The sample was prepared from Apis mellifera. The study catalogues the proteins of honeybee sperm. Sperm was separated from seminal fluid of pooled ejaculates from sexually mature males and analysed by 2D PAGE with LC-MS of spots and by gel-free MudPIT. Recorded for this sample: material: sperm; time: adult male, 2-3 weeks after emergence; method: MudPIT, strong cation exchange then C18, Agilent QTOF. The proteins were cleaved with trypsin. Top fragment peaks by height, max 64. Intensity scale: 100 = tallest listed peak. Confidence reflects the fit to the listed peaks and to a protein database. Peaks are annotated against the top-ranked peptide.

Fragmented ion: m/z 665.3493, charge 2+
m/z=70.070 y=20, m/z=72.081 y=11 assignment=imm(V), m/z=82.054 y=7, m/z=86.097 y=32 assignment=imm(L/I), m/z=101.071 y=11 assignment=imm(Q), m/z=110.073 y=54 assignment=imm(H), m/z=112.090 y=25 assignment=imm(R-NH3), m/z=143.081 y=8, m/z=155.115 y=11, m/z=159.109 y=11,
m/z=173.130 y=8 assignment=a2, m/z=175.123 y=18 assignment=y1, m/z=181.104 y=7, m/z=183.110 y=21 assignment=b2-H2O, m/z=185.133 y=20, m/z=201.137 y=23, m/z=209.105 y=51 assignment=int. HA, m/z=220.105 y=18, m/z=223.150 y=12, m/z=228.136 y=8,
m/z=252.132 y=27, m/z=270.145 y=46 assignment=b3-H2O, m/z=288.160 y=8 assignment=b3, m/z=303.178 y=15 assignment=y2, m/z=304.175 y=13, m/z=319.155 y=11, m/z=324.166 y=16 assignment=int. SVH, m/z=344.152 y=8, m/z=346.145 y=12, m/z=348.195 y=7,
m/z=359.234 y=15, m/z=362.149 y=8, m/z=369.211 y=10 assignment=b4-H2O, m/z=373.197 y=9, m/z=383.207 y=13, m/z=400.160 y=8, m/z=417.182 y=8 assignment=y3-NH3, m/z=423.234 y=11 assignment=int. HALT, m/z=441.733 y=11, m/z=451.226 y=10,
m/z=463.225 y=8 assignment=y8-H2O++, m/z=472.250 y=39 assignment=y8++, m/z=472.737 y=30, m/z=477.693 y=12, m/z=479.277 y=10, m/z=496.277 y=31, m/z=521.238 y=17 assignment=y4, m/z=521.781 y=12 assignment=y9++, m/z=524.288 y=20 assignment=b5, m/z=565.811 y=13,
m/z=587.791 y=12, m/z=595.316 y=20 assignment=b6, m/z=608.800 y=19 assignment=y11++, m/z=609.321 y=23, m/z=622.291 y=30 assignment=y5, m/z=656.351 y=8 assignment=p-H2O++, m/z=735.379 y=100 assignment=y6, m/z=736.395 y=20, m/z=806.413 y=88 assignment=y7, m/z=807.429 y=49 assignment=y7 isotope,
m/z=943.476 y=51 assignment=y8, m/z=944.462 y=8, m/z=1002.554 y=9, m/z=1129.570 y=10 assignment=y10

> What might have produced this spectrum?
#1 ISSVHALTSMQR: 99%